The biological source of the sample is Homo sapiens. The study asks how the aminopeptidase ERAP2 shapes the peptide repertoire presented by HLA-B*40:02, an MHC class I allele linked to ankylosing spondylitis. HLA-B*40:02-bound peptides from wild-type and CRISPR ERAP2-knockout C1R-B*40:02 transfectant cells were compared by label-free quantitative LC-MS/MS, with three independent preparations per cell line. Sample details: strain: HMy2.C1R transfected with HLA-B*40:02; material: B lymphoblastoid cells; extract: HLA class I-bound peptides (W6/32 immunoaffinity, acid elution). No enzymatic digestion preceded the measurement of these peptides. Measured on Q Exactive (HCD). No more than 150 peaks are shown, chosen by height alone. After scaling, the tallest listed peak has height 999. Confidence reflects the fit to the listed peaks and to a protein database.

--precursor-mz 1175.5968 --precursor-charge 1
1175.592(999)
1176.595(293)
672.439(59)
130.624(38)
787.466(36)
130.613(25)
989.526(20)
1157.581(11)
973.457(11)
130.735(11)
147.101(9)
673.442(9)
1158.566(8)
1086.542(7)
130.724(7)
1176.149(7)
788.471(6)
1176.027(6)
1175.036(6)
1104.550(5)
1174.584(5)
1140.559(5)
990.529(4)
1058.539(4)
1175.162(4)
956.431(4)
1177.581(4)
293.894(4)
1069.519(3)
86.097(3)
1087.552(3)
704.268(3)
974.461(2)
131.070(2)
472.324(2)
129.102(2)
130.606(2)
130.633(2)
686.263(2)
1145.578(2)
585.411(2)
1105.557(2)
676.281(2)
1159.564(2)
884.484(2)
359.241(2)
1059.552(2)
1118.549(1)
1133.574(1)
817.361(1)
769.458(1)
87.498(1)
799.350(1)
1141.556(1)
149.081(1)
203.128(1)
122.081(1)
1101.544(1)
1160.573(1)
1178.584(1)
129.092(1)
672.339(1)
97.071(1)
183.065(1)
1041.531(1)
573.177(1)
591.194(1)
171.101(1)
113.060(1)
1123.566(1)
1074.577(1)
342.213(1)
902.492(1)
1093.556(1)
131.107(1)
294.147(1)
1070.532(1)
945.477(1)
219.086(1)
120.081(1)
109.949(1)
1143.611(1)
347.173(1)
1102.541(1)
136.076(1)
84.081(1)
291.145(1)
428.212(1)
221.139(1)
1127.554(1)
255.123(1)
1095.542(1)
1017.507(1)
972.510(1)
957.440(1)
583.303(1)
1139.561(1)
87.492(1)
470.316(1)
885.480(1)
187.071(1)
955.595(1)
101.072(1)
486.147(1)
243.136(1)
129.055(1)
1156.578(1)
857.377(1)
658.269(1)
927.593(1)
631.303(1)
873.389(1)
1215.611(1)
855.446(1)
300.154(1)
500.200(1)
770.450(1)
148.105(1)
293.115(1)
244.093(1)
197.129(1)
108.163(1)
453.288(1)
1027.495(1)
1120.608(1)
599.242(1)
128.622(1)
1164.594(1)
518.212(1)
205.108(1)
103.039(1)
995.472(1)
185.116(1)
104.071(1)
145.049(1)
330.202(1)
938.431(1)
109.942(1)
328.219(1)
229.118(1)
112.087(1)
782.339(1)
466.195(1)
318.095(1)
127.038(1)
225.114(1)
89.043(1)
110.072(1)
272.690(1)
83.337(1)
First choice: GESDDSILRLA
Reliability: confident
Chemical formula: C48H82N14O20
Monoisotopic mass: 1174.5830 Da
Backbone bonds with an ion: 9 of 10
Protein: Small ribosomal subunit protein eS21 (RPS21, P63220)
Residues: 63-73
Neutral mass: 1174.590 Da
Residues whose order the peaks leave open: G1-E2
Annotated peaks: imm L/I (86.097), imm R-17 (112.087), b2 (187.071), SDD internal (318.095), y3 (359.241), y4 (472.324), b5-18 (486.147), b6-18 (573.177), y5 (585.411), b6 (591.194), y6 (672.439), y6 iso1 (673.442), a7 (676.281), b7-18 (686.263), b7 (704.268), y7-18 (769.458), y7-17 (770.450), y7 (787.466), y7 iso1 (788.471), b8-18 (799.350), b8 (817.361), y8-18 (884.484), y8-18 iso1 (885.480), y8 (902.492), b9-17 (956.431), b9-17 iso1 (957.440), y9-17 (972.510), b9 (973.457), b9 iso1 (974.461), y9 (989.526), y9 iso1 (990.529), a10 (1058.539), a10 iso1 (1059.552), b10-17 (1069.519), b10 (1086.542), b10 iso1 (1087.552), y10-17 (1101.544), y10-17 iso1 (1102.541), prec-18 (1157.581), prec-17 (1158.566), prec-17 iso1 (1159.564), prec-17 iso2 (1160.573), prec (1175.592), prec iso1 (1176.595)